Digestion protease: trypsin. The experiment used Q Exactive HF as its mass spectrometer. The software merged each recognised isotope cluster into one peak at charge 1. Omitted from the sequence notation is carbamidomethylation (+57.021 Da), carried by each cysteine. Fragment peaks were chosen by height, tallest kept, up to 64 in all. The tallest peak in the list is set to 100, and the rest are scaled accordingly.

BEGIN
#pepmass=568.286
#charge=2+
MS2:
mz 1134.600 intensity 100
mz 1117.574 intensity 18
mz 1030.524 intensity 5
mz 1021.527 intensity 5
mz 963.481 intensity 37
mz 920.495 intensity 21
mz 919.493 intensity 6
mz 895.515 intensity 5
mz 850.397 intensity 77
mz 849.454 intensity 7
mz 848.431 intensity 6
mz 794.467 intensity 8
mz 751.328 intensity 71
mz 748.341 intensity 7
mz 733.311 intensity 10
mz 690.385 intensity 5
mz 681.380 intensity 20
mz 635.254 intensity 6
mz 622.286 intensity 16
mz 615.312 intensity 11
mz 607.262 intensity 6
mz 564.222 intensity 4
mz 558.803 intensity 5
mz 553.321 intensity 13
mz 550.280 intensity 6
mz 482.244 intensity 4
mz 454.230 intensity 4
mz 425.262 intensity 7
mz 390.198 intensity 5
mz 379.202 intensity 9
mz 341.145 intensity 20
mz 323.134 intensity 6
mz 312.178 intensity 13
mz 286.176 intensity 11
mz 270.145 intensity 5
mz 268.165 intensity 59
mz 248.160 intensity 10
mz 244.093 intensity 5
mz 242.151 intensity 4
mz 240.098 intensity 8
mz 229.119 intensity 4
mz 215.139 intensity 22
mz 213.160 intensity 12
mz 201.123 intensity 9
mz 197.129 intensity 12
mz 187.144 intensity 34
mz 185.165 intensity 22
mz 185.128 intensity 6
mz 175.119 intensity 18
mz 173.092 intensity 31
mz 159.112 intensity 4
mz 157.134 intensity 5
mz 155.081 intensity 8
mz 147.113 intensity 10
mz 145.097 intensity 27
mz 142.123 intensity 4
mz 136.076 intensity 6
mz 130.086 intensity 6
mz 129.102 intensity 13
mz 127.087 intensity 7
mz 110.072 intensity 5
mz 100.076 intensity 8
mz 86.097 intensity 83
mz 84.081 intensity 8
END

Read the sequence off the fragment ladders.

Precursor m/z 568.286, charge 2+, neutral mass 1134.557 Da.

y ions, from the C-terminus, starting at water plus a proton (19.018):
y1 147.113: +128.095 = K
y2 248.160: +101.047 = T
y3 379.202: +131.042 = M
y5 622.286: +243.084 = a gap that fits D + Q, or E + N, or G + W (order open)
y6 751.328: +129.042 = E
y7 850.397: +99.069 = V
y8 963.481: +113.084 = L/I
Mass difference, last y ion to MH+: 172.08 = a gap that fits A + T (order open)

b series, read from the N-terminus, starting from a proton (1.007):
b2 173.092: +172.085 = a gap that fits A + T (order open)
b3 286.176: +113.084 = L/I

The steps fix [172.085 Da]LVE[243.084 Da]MTK, where a mass stands for residues that they leave open. L is written for L/I.

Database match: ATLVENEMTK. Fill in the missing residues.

Gap 172.085 -> AT (172.085)
Gap 243.084 -> NE (243.086)
Peptide mass: 1134.559 Da (calculated).

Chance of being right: 0.99
Labelled peaks: 84.081 immonium K-NH3, 86.097 immonium L/I, 129.102 y1-H2O, 130.086 y1-NH3, 145.097 a2, 147.113 y1, 155.081 b2-H2O, 173.092 b2, 185.165 int(LV-CO), 187.144 int(TL-CO), 197.129 int(TL-H2O), 201.123 int(VE-CO), 213.160 int(LV), 215.139 int(TL), 229.119 int(VE), 244.093 int(EN), 248.160 y2, 268.165 b3-H2O, 286.176 b3, 379.202 y3, 482.244 y8^2, 622.286 y5, 751.328 y6, 850.397 y7, 963.481 y8